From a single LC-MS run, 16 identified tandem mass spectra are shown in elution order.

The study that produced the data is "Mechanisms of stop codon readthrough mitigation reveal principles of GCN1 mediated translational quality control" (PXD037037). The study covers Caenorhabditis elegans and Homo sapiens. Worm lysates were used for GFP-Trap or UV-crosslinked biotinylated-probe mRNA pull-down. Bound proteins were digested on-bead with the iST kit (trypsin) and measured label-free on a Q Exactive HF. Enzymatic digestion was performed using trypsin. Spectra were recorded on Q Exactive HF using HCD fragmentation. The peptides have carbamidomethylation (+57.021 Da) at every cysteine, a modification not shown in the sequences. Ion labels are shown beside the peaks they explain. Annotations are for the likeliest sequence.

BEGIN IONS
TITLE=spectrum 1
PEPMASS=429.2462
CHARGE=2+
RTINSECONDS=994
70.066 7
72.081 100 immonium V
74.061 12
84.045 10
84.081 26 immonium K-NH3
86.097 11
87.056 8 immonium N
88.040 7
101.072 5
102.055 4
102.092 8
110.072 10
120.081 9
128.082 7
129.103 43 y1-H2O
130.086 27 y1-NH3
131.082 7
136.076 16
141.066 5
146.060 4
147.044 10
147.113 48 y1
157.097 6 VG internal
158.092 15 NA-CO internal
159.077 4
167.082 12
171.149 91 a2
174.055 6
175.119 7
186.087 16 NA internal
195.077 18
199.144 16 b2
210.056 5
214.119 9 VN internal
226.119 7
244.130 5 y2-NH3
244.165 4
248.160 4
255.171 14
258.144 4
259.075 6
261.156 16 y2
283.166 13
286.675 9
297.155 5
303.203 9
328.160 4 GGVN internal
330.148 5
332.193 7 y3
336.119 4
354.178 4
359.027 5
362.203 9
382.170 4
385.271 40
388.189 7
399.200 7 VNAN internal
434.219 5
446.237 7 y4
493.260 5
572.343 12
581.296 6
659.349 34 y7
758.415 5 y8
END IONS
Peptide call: VVGGVNANK
Reliability: near certain

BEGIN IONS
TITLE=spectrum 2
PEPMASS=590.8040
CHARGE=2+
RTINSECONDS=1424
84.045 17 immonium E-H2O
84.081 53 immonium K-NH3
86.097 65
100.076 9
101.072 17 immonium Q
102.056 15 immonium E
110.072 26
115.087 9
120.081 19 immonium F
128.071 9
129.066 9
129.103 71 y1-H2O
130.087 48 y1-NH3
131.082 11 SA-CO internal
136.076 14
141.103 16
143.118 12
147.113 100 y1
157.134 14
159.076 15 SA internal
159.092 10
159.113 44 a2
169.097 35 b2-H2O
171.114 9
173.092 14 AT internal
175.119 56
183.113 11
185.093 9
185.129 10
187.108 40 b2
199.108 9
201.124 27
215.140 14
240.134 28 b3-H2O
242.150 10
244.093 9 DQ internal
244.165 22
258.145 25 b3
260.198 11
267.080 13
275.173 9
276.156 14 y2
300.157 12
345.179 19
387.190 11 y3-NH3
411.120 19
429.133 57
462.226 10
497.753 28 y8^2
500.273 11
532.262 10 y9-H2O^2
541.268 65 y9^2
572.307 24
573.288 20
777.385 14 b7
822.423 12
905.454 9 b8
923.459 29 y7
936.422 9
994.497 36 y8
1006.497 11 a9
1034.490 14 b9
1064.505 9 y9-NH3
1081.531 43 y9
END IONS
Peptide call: VSATFRDQEK
Reliability: near certain

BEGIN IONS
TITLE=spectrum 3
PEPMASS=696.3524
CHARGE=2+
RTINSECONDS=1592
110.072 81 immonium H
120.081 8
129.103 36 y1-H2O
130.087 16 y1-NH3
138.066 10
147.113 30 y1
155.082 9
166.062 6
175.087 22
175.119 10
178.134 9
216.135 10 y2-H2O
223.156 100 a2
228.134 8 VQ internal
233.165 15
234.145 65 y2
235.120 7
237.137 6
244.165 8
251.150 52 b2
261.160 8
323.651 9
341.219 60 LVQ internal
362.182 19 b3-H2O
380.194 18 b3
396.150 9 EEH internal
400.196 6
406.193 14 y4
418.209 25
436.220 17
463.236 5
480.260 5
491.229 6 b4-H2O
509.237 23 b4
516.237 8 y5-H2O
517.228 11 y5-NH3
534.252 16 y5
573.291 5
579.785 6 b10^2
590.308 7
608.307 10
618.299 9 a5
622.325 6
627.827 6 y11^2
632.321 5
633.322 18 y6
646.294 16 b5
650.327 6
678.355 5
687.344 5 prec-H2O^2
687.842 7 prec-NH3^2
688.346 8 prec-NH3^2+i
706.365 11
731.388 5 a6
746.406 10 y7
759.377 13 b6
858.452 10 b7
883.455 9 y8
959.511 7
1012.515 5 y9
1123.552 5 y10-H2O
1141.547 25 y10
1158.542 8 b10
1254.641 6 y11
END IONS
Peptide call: HIEEHLVQGDSK
Reliability: near certain

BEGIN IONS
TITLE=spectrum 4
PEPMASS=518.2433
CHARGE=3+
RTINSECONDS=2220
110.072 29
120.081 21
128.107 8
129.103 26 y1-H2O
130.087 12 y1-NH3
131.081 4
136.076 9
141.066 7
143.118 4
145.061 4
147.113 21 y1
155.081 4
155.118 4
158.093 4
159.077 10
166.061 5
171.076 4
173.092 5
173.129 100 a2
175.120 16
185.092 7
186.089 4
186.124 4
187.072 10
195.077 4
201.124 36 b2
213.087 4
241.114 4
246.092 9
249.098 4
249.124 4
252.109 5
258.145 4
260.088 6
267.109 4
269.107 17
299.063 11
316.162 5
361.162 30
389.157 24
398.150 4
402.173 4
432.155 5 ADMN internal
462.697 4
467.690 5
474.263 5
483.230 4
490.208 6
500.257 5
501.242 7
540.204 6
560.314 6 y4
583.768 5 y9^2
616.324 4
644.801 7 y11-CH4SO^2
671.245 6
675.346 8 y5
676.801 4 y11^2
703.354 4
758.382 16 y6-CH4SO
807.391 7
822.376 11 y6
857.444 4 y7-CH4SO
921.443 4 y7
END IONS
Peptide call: TVADMNVM[Oxidation]DEQRK
Reliability: near certain

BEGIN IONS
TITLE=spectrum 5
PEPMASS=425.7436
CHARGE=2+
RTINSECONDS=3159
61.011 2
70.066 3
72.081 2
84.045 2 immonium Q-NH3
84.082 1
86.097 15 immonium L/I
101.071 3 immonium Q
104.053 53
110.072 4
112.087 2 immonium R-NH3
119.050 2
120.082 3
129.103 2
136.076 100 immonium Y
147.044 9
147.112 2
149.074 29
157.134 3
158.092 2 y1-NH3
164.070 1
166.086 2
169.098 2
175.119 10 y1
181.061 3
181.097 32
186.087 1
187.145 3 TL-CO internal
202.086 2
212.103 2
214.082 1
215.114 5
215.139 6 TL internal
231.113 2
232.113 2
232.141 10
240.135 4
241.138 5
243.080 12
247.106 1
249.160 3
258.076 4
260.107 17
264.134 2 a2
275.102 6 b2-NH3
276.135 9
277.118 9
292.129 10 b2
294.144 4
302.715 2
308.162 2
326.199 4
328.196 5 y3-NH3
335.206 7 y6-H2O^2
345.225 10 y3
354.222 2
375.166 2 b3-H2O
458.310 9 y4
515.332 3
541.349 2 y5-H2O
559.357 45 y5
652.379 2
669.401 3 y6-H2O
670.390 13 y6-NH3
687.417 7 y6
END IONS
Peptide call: YQTLGIR
Reliability: very likely

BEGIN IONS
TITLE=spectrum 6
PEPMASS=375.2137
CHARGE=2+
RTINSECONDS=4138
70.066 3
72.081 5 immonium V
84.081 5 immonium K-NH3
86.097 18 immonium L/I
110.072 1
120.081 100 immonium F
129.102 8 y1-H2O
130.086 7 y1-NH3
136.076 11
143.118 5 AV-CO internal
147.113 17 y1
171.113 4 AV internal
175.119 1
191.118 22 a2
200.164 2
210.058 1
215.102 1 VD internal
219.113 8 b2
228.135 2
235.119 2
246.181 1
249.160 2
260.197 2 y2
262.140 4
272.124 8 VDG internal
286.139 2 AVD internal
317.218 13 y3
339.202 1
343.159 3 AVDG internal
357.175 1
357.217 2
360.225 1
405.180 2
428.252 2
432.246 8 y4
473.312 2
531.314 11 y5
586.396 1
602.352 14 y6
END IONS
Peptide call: FAVDGLK
Reliability: near certain

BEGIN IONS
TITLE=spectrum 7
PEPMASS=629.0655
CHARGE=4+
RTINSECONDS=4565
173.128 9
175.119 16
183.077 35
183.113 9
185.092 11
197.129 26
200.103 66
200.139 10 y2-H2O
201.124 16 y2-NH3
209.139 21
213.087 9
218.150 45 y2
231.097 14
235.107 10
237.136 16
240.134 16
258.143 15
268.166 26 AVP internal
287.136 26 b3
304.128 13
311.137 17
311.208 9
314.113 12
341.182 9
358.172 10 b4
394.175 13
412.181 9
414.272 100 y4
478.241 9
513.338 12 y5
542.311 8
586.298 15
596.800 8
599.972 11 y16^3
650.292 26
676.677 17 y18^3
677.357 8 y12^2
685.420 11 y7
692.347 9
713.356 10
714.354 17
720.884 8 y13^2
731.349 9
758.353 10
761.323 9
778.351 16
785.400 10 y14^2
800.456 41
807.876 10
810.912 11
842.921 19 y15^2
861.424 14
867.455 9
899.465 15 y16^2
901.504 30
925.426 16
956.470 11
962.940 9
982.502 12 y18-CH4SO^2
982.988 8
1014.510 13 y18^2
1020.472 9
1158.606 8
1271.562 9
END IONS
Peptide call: SAQAQTELDESHRDIM[Oxidation]TAVPVAK
Reliability: near certain

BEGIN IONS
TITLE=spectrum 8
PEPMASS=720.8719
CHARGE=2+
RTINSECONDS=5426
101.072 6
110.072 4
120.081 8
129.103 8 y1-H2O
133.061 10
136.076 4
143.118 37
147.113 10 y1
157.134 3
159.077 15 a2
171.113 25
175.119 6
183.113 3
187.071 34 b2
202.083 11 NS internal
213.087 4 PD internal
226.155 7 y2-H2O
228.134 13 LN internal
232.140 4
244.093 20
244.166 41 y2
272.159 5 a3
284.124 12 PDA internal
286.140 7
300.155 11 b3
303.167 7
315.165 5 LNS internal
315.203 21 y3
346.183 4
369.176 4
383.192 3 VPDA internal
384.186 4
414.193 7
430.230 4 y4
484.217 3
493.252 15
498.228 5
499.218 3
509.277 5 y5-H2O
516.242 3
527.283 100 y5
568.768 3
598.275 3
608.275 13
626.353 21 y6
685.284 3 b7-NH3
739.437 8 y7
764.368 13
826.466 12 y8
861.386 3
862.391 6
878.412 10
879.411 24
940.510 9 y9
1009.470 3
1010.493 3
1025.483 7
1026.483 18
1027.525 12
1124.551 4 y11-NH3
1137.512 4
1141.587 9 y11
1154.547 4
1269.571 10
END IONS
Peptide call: DALNSNSIVPDAPK
Reliability: near certain
Likely interfering peptide: AVDQFNGVDFNGR [z=2] - b2 = 171.113, y1 = 175.119, y2 = 232.140, b3 = 286.140, y3 = 346.183, y4 = 493.252, y5 = 608.275, y7 = 764.368, y8 = 878.412, y9 = 1025.483

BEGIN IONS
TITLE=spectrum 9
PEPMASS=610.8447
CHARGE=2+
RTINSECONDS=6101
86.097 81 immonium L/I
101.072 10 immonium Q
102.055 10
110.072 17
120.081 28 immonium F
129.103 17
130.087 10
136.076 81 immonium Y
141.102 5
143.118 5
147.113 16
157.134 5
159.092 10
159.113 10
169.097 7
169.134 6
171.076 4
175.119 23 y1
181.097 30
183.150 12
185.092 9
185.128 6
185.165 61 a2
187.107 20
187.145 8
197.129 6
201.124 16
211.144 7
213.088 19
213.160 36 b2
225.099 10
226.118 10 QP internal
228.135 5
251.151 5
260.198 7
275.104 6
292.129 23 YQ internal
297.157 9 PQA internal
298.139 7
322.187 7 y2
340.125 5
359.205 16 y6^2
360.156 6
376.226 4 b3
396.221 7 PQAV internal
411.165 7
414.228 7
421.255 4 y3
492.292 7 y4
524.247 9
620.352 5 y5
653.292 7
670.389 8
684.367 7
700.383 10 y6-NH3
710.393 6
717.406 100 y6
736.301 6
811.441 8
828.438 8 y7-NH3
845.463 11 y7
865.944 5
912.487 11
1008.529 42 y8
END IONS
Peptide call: LVYQPQAVFR
Reliability: near certain

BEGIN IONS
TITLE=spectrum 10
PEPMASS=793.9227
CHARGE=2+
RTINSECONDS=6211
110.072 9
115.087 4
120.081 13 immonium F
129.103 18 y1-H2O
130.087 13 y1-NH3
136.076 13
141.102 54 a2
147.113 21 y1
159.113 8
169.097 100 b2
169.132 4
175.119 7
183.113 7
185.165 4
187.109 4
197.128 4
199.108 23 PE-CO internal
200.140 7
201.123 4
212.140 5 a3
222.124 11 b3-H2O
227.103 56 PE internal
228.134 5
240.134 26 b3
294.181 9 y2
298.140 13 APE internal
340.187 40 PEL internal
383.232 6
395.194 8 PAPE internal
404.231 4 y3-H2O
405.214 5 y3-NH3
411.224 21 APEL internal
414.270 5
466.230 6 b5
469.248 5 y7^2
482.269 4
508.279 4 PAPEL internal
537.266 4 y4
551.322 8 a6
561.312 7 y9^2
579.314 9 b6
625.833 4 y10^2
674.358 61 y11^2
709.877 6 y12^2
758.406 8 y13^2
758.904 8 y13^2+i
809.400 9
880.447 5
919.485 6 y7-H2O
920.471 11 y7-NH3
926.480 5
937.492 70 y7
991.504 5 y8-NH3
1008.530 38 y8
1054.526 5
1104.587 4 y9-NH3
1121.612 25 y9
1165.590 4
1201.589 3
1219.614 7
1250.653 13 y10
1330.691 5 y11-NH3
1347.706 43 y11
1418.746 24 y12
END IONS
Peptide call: APAPELAPFRDQFK
Reliability: near certain

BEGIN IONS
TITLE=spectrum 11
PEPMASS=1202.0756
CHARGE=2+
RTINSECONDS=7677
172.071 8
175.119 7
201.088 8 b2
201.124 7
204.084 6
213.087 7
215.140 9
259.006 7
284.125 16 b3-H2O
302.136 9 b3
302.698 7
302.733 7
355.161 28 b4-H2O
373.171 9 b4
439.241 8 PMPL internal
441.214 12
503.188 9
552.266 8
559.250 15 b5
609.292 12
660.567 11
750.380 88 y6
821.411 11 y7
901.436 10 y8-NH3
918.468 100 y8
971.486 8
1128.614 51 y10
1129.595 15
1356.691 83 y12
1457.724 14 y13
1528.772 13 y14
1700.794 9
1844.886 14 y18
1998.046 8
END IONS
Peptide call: AETAWGSGDATPMPLPAPTNQYK
Reliability: near certain

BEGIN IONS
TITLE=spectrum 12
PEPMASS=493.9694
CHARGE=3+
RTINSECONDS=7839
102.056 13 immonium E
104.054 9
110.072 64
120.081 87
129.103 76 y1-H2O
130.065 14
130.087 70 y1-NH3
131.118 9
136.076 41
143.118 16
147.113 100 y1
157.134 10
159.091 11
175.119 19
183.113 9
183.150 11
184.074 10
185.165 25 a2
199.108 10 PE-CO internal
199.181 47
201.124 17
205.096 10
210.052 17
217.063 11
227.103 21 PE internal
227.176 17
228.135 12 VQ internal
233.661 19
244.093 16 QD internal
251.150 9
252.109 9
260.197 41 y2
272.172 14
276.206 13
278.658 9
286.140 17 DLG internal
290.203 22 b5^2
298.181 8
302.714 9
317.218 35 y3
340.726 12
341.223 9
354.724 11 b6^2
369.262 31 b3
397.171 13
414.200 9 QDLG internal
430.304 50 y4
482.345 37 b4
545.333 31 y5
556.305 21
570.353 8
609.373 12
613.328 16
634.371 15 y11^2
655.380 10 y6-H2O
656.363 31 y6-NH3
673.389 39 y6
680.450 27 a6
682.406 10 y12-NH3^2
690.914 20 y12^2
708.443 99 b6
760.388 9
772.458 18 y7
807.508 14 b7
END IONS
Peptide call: VLRIPEVQDLGLK
Reliability: near certain

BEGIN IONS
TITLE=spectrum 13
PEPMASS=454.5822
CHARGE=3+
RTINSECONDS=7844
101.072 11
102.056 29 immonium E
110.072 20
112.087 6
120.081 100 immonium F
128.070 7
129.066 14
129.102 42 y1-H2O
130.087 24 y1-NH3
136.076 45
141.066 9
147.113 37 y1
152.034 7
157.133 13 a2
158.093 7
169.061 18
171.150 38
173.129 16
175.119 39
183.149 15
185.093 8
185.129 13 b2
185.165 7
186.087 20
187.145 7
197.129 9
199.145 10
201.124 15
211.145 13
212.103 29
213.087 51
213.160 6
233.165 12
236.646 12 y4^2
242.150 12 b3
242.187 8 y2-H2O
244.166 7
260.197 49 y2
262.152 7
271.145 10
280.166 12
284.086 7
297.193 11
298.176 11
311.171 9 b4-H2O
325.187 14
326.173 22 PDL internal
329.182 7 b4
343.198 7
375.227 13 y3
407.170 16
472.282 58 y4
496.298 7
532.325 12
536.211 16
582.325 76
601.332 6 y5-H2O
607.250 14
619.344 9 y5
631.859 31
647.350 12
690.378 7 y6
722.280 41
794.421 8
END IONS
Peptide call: LAGSLTEAFPDLK
Reliability: near certain

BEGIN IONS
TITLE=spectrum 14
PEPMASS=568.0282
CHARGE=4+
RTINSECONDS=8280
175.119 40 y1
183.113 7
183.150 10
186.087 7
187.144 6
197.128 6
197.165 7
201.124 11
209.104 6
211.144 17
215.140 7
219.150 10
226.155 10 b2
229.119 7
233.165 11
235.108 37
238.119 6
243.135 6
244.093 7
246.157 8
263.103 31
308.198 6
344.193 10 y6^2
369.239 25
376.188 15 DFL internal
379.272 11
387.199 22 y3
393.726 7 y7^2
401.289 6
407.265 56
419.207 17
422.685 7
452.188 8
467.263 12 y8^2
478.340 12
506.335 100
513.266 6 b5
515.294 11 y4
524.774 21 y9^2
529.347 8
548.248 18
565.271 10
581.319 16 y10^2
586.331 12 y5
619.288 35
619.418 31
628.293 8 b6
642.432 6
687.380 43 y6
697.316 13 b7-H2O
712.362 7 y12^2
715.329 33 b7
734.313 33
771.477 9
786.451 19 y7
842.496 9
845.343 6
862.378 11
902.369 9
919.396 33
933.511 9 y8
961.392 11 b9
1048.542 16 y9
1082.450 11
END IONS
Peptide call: KPTADDSMDFLDFVTAKPDR
Reliability: near certain

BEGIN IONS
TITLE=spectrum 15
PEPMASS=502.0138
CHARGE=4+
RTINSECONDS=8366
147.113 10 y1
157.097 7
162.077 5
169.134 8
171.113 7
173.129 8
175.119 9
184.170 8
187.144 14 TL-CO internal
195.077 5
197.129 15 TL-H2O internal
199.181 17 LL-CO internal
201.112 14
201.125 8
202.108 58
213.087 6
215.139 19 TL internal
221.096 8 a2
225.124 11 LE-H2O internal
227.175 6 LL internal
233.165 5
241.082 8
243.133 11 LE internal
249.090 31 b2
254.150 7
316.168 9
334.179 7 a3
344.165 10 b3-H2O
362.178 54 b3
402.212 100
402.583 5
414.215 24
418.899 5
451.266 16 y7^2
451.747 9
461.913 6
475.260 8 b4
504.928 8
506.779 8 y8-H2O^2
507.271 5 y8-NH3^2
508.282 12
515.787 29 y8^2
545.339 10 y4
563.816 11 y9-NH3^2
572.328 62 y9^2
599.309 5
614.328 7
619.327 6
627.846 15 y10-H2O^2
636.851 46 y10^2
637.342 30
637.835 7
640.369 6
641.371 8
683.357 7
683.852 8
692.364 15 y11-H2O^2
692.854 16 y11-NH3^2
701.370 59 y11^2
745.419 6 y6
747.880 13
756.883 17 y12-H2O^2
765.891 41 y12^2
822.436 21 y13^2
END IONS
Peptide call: M[Oxidation]TLLEEELERAEERLK
Reliability: near certain

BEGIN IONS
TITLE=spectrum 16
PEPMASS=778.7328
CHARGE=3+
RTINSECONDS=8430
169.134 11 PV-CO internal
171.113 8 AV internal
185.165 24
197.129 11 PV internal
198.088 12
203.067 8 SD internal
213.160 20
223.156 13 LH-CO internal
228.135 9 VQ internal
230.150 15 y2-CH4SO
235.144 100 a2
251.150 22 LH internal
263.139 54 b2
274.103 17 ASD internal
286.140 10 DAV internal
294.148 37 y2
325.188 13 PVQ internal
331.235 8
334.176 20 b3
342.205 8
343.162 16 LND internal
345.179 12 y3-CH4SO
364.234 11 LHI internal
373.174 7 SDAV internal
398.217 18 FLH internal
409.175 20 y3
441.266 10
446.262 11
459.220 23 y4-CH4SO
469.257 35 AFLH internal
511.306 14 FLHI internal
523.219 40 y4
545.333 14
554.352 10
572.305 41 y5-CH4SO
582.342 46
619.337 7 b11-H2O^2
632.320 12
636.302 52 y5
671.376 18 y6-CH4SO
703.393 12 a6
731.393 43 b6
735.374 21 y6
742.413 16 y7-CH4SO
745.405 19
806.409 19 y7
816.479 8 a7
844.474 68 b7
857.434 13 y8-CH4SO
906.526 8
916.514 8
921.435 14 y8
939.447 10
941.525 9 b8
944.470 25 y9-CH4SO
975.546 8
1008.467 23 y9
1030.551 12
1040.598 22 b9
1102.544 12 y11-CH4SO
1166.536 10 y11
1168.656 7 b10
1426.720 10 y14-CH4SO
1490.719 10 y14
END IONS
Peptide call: VYAFLHIPVQSASDAVLNDM[Oxidation]K
Reliability: near certain
Likely interfering peptide: VLEAGGLDCDM[Oxidation]ENANSVVDALK [z=3] - b2 = 213.160, y3 = 331.235, b3 = 342.205, y4 = 446.262, y5 = 545.333, y9 = 916.514, y10 = 1030.551